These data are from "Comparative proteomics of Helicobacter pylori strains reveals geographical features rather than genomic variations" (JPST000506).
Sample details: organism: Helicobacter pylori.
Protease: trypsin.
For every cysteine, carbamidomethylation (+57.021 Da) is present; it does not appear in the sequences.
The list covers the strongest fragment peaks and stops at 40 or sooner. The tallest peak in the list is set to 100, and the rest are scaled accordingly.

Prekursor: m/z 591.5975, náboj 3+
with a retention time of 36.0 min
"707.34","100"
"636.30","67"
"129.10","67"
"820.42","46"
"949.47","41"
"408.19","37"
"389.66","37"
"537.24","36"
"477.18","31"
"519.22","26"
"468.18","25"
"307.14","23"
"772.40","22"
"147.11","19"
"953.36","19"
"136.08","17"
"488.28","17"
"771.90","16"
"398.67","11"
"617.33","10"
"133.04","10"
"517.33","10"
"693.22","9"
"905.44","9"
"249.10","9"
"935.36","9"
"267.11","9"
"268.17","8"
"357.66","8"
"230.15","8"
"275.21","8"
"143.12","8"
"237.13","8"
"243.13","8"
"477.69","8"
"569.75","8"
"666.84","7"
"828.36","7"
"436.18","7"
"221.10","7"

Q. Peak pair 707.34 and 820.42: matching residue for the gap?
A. The peaks are 113.08 apart, matching leucine or isoleucine (L/I) with residue mass 113.08.

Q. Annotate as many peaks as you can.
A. 147.11 (y1); 307.14 (y2); 408.19 (y3); 537.24 (y4); 636.30 (y5); 707.34 (y6); 820.42 (y7); 949.47 (y8); 267.11 (b2); 953.36 (b7); 477.18 (b7^2+); 129.10 (y1-H2O); 519.22 (y4-H2O); 249.10 (b2-H2O); 693.22 (b5-H2O); 935.36 (b7-H2O); 468.18 (b7-H2O^2+); 243.13 (int. IE); 133.04 (Imm-C(cam))

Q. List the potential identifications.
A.
  EHM[Oxidation]HCIEIAVETCK (0.99)